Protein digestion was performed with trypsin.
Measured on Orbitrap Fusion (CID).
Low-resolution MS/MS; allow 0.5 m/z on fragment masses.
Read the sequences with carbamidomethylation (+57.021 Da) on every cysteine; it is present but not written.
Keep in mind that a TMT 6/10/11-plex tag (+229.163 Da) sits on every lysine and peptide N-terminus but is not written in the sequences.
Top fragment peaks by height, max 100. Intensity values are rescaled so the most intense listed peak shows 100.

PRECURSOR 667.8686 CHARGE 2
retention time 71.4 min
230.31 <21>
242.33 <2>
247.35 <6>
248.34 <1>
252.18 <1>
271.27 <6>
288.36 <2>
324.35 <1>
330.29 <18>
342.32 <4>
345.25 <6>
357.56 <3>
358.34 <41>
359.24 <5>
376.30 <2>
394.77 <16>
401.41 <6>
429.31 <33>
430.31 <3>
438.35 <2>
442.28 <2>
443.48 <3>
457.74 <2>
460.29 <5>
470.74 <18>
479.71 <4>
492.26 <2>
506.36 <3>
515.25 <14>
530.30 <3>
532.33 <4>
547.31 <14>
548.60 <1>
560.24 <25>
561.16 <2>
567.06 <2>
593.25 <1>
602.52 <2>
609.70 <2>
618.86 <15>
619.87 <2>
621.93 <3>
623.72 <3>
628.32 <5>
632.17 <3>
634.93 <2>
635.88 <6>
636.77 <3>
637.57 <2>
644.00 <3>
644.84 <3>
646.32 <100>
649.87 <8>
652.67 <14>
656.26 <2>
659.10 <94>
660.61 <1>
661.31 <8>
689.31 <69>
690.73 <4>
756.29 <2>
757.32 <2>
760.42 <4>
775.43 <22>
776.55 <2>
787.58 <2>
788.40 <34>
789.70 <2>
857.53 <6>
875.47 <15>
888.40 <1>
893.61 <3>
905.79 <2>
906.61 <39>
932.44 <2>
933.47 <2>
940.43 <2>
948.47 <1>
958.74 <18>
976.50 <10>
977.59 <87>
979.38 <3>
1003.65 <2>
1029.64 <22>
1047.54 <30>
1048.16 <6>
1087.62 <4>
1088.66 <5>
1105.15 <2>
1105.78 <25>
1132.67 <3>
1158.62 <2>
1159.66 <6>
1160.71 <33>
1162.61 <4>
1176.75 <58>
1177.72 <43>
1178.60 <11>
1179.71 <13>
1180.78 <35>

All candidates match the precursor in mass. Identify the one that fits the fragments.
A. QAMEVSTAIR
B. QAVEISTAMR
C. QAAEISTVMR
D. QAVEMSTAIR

Selected: A, QAMEVSTAIR.

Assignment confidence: 99%
Interpreted peaks:
359.24	y3
460.29	y4
547.31	y5
646.32	y6
775.43	y7
906.61	y8
977.59	y9
358.34	b1
429.31	b2
560.24	b3
689.31	b4
788.40	b5
875.47	b6
976.50	b7
1047.54	b8
1160.71	b9
271.27	y2-17
342.32	y3-17
442.28	y4-18
530.30	y5-17
628.32	y6-18
857.53	b6-18
1029.64	b8-18
330.29	a1
401.41	a2
532.33	a3
661.31	a4
760.42	a5
1132.67	a9
659.10	precursor-18^2
430.31	b2 13C
561.16	b3 13C
776.55	y7 13C